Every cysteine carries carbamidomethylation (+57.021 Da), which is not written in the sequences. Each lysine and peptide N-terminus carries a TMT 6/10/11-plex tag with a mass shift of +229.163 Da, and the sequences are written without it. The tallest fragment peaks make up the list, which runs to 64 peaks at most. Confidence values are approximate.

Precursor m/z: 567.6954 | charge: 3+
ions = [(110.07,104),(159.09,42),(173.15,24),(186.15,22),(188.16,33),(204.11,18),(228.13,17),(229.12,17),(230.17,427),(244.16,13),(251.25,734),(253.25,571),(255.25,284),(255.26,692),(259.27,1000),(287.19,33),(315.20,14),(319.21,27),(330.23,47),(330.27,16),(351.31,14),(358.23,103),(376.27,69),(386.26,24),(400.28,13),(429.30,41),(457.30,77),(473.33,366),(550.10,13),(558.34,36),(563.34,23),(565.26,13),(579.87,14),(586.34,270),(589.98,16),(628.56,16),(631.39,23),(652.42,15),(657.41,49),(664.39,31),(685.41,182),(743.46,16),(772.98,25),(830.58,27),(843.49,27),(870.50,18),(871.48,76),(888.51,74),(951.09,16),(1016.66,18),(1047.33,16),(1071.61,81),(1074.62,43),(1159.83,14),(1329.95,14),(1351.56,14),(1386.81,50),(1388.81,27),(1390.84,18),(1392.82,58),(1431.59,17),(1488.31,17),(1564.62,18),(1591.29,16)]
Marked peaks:
immonium W 159.09
intact tag 230.17
b1 287.19
a2 330.23
b2 358.23
y1 376.27
a3 429.30
b3 457.30
y2 473.33
a4 558.34
b4 586.34
a5 657.41
b5 685.41
y3 830.58
a6 843.49
b6 871.48
y4 1016.66
Top hit: GAVEVWKPK (confidence 99%)
PTMs: only the fixed ones | Elemental formula: C72[13C]12H136N15[15N]3O18 | Calculated mass: 1700.0594 Da | Precursor mass error: +2.9 ppm | Intensity explained: 30% | Cleavages seen: 8 of 8 | Protein's organism: Mytilus galloprovincialis | Observed mass: 1700.064 Da | Order taken from the database: none

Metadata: Sample organism: Mytilus galloprovincialis. Sample conditions: run type: fraction series; material: hemocytes; tmt mix: 5 control and 5 Vibrio splendidus infected pools; fraction: high pH fraction 7. Peptides were generated by digestion with trypsin. Instrument: LTQ Orbitrap Elite.